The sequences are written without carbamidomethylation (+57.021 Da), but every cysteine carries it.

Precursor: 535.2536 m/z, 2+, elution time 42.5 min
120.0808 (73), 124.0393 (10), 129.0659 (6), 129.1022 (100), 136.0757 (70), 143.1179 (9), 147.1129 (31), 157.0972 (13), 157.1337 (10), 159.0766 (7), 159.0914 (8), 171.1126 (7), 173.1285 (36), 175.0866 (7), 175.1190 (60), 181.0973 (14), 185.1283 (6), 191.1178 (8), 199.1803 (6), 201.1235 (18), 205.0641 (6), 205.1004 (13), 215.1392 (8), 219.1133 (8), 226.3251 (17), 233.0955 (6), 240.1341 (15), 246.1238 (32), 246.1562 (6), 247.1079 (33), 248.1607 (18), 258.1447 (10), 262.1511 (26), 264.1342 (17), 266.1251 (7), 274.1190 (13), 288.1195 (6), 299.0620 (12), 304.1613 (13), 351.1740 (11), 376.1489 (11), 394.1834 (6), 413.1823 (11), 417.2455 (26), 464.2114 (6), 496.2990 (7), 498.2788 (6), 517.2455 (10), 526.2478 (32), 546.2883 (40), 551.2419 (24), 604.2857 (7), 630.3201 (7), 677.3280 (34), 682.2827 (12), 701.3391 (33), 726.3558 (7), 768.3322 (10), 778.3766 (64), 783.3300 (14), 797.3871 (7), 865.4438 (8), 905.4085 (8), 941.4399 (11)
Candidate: QYTMELER (confidence 99%)
Calculated monoisotopic mass: 1068.4910 Da | Backbone bonds with an ion: 7 of 7 | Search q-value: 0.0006 | Protein: UDP-N-acetylglucosamine--peptide N-acetylglucosaminyltransferase 110 kDa subunit (Ogt, P56558) | Species: Rattus norvegicus | Observed mass: 1068.493 Da
Matched peaks: immonium Y (136.08), y1+ (175.12), a2+ (264.13), b2-H2O+ (274.12), y2+ (304.16), b3-NH3+ (376.15), y3+ (417.25), parent-H2O++ (526.25), y4+ (546.29), y5+ (677.33), y6+ (778.38), y7+ (941.44)

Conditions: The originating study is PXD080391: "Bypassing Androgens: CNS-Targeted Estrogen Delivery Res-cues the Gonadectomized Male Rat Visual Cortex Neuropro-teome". The sample is from Rattus norvegicus. Recorded for this sample: strain: Brown Norway; material: visual cortex. Digestion of the proteins employed trypsin. What were the spectra measured on? Orbitrap Exploris 480.